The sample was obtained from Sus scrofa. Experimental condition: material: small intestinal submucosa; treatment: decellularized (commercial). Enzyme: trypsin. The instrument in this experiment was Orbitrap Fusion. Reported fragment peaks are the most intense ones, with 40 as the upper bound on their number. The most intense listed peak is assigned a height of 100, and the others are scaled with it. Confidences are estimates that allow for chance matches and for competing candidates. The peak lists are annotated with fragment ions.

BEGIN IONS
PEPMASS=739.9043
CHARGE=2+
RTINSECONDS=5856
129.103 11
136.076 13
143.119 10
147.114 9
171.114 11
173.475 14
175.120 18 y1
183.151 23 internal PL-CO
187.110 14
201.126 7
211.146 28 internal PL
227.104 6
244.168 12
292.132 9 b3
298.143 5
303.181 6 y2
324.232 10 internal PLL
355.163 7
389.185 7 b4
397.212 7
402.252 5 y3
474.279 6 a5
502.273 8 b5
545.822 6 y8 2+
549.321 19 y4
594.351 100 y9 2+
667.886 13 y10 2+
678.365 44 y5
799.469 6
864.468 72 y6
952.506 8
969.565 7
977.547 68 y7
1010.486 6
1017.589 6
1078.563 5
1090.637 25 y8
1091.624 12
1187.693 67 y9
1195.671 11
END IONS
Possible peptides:
1. SGFPLLK[Carboxymethyl]EFVQR, probability 75%